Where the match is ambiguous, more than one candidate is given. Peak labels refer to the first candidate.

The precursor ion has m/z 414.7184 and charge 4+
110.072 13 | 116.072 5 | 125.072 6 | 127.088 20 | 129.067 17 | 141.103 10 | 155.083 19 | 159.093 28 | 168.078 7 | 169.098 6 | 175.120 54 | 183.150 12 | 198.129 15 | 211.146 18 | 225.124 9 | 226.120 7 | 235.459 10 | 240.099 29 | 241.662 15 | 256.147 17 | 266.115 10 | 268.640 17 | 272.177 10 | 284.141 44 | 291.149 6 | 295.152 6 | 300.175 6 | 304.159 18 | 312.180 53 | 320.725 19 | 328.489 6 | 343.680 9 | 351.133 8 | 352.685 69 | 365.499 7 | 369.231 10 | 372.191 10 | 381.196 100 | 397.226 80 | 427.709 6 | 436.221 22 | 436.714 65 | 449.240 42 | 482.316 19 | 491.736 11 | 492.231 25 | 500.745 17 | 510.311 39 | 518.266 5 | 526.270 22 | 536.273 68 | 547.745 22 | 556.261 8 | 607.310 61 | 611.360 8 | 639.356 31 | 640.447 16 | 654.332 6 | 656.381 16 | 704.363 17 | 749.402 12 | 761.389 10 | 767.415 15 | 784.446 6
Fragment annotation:
y1	175.120
y2	312.180
y3	449.240
y3++	225.124
y4	536.273
y4++	268.640
y5	607.310
y5++	304.159
y6	704.363
y6++	352.685
y6+++	235.459
y7	761.389
y7++	381.196
b2	211.146
b3	397.226
b4	510.311
b5	639.356
b6	767.415
y2-NH3	295.152
y4-H2O	518.266
y6-H2O++	343.680
y7-H2O++	372.191
y8-H2O++	436.221
y8-NH3++	436.714
y9-NH3++	500.745
b6-H2O	749.402
a2	183.150
a3	369.231
a4	482.316
a5	611.360
GP-CO internal	127.088
PA-CO internal	141.103
GP internal	155.083
PA internal	169.098
GPA internal	226.120
PW-CO internal	256.147
WL-CO internal	272.177
PW internal	284.141
WL internal	300.175
PWLE internal	526.270
PWLEQ internal	654.332
Imm-H	110.072
Imm-W	159.093
Likeliest peptide: LPWLEQQGPASHHR [0.98]
PTMs: none
Elemental formula: C74H110N24O20
Calculated monoisotopic mass: 1654.8328 Da
Precursor mass error: +7.0 ppm
Explained intensity: 81%
Protein's organism: Homo sapiens
Neutral mass: 1654.844 Da
Residues the ladder does not order: L1-P2

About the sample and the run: The biological source of the sample is Homo sapiens. Fragmentation method: HCD.